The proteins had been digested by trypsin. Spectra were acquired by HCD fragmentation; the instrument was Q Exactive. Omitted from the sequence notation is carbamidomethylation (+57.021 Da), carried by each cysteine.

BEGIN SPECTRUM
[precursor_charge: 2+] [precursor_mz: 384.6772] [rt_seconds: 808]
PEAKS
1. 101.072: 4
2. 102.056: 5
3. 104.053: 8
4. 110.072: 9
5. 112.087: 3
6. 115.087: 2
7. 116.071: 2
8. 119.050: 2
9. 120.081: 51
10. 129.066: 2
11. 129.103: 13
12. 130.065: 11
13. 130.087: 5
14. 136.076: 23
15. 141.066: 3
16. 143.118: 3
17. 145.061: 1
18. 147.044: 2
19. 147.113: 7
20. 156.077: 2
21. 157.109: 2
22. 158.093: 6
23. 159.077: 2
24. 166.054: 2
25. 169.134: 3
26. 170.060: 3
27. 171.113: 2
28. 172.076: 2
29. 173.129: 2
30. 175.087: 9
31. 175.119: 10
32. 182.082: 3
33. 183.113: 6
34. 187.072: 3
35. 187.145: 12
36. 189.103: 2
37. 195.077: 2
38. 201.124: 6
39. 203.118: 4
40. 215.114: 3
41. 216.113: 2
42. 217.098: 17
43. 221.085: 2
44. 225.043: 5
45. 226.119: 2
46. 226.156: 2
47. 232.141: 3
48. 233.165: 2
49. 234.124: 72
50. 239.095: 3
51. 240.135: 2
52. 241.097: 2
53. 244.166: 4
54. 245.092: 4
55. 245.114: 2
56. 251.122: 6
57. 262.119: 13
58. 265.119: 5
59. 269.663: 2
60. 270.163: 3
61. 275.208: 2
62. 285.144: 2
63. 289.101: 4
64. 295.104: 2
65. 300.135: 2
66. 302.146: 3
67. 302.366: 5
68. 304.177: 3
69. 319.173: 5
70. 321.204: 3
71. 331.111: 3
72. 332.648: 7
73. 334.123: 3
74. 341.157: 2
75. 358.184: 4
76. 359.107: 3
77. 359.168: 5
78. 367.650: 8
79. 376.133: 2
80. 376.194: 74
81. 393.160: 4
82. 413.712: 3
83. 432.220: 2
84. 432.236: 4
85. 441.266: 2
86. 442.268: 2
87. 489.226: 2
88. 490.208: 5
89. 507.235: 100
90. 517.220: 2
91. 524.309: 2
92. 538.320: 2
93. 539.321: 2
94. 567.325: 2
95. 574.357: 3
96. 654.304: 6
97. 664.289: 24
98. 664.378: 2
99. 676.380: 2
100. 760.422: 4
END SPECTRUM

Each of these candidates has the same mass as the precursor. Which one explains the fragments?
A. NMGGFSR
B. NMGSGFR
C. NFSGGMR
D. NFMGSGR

Result: D, NFMGSGR. Looking at matched b and y ions, we get 2 for A, 2 for B, 4 for C and 8 for D.

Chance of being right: 0.99
Fragment matches: 175.12 -> y1 | 232.14 -> y2 | 319.17 -> y3 | 376.19 -> y4 | 507.24 -> y5 | 654.30 -> y6 | 262.12 -> b2 | 393.16 -> b3 | 157.11 -> y1-H2O | 158.09 -> y1-NH3 | 215.11 -> y2-NH3 | 302.15 -> y3-NH3 | 358.18 -> y4-H2O | 359.17 -> y4-NH3 | 489.23 -> y5-H2O | 490.21 -> y5-NH3 | 245.11 -> y5-H2O++ | 245.09 -> b2-NH3 | 376.13 -> b3-NH3 | 234.12 -> a2 | 145.06 -> int(GS) | 104.05 -> Imm-M | 112.09 -> Imm-R-NH3 | 120.08 -> Imm-F